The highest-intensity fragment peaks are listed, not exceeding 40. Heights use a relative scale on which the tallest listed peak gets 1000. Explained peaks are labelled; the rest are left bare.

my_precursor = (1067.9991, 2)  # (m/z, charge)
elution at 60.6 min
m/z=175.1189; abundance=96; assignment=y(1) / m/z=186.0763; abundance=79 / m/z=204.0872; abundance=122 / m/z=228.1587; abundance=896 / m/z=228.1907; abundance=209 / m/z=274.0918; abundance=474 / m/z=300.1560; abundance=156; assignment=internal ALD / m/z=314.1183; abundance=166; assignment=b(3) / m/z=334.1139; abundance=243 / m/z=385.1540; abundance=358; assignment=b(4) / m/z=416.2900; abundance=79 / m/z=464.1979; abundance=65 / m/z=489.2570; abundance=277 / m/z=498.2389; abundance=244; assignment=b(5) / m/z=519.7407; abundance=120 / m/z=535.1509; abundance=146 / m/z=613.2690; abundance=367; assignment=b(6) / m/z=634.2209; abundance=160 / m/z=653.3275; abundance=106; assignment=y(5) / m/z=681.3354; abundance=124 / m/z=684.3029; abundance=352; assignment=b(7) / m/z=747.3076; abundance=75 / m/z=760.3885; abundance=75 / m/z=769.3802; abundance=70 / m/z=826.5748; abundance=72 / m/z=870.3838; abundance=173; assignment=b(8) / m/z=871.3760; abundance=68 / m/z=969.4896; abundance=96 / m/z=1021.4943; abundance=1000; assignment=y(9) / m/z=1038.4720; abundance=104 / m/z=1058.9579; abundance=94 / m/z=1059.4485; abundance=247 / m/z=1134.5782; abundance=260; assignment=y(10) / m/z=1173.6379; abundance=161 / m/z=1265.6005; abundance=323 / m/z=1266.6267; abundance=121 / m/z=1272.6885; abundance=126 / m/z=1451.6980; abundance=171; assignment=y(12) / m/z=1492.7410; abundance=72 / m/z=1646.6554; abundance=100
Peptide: C(+39.99)GIALDAWMLPVGDEVYSR (70%)
Neutral mass: 2133.984 Da

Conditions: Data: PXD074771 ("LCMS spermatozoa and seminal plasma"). Sample origin: Equus caballus. The sample: material: seminal plasma. The peptides result from digestion with trypsin. These are HCD spectra acquired on Q Exactive HF.